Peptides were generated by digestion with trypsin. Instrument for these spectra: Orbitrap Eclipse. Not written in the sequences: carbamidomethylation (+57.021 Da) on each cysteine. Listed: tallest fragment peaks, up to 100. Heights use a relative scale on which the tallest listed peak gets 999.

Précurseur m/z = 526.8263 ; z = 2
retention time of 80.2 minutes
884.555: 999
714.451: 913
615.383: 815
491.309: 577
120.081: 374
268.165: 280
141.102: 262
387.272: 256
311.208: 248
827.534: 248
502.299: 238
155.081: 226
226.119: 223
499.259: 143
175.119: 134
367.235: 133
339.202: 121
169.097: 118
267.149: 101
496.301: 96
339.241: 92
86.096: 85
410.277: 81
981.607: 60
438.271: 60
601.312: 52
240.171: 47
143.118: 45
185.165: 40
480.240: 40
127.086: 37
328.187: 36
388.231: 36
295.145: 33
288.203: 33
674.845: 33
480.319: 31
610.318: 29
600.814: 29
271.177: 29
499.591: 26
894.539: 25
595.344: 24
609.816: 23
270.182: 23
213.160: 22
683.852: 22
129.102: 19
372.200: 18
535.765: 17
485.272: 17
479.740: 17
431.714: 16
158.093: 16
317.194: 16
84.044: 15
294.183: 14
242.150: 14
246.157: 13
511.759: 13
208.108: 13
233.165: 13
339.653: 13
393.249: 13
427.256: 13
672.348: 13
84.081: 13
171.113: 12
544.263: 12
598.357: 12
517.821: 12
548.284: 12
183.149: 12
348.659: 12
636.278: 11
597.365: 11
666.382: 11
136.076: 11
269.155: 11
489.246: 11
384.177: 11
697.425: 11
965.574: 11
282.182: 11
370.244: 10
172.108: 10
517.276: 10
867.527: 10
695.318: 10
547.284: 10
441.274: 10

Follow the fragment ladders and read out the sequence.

Precursor m/z 526.8263 at 2+ works out to 1051.638 Da neutral mass.

y ladder (C-terminus first), start = water + proton (19.018):
y1 175.119: +156.101 = R
y2 288.203: +113.084 = L/I
y3 387.272: +99.069 = V
y4 502.299: +115.027 = D
y5 615.383: +113.084 = L/I
y6 714.451: +99.068 = V
y7 827.534: +113.083 = L/I
y8 884.555: +57.021 = G
y9 981.607: +97.052 = P
What remains between the final y ion and the whole peptide (MH+)? 71.04 = A

b ions read from the N-terminal end; the starting point is a proton (1.007):
b2 169.097: +168.090 = a mass that would fit A + P
b3 226.119: +57.022 = G
b4 339.202: +113.083 = L/I
b5 438.271: +99.069 = V
b7 666.382: +228.111 = a mass that would fit D + L/I, or E + V, or M + P
What is left from the last b ion to MH+ less water: 368.25 = an unresolved gap

The spectrum matches APGLVIDVLR, whose calculated mass is 1051.639 Da. The masses do not tell L from I, so that choice is not read from the ladders.

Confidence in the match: 99%
Annotated peaks: 175.119 (y1+), 288.203 (y2+), 387.272 (y3+), 502.299 (y4+), 615.383 (y5+), 714.451 (y6+), 827.534 (y7+), 884.555 (y8+), 981.607 (y9+), 491.309 (y9++), 169.097 (b2+), 226.119 (b3+), 339.202 (b4+), 438.271 (b5+), 666.382 (b7+), 158.093 (y1-NH3+), 271.177 (y2-NH3+), 370.244 (y3-NH3+), 485.272 (y4-NH3+), 598.357 (y5-NH3+), 697.425 (y6-NH3+), 867.527 (y8-NH3+), 208.108 (b3-H2O+), 141.102 (a2+), 311.208 (a4+), 410.277 (a5+), 517.821 (parent-H2O++), 127.086 (int. PG-CO), 143.118 (int. GL-CO), 155.081 (int. PG), 171.113 (int. GL), 185.165 (int. LV-CO), 213.160 (int. LV), 268.165 (int. PGL), 270.182 (int. GLV), 328.187 (int. VID), 367.235 (int. PGLV), 427.256 (int. VIDV), 441.274 (int. LVID), 480.319 (int. PGLVI), 595.344 (int. PGLVID), 86.096 (immonium L/I)